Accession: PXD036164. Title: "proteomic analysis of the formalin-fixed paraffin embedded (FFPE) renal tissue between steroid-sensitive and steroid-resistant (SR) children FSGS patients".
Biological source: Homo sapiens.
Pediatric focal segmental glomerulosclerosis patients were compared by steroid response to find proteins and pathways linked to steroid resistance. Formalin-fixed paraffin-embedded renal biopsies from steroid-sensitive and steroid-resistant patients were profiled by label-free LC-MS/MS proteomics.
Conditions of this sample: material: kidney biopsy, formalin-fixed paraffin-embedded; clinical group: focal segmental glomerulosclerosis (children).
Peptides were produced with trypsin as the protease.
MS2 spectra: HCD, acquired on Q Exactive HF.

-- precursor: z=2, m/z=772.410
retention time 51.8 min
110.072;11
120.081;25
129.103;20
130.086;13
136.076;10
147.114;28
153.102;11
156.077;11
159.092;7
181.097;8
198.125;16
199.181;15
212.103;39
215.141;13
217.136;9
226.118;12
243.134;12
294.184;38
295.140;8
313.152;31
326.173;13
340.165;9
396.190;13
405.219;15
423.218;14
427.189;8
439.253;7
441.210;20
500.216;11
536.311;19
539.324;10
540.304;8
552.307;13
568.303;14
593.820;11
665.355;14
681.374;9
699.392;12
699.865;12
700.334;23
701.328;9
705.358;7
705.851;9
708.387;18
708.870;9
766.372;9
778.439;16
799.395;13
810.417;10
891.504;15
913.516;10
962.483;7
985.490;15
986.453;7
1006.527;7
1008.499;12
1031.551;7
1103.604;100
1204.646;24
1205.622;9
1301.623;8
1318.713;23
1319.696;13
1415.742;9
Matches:
1. (+57.02)-APNTPDILEIEFK: highly likely, 90%
Calculated mass: 1542.7930 Da
Backbone bonds with an ion: 12 of 12
Peak labels: 147.11 is y1 +K, 294.18 is y2 +F, 423.22 is y3 +E, 536.31 is y4 +I, 665.36 is y5 +E, 778.44 is y6 +L, 891.50 is y7 +I, 1006.53 is y8 +D, 1103.60 is y9 +P, 552.31 is y9^2, 1204.65 is y10 +T, 1318.71 is y11 +N, 1415.74 is y12 +P, 708.39 is y12^2, 226.12 is b2 +(+57.02)-AP, 340.17 is b3 +N, 441.21 is b4 +T, 766.37 is b7 +PDI, 1008.50 is b9 +LE, 129.10 is y1-H2O, 130.09 is y1-NH3, 405.22 is y3-H2O, 593.82 is y10-H2O^2, 699.87 is y12-NH3^2, 198.13 is a2, 212.10 is PN internal, 215.14 is LE-CO internal, 243.13 is LE internal, 295.14 is PNT-H2O internal, 313.15 is PNT internal, 326.17 is PDI internal, 568.30 is PDILE internal, 120.08 is immonium F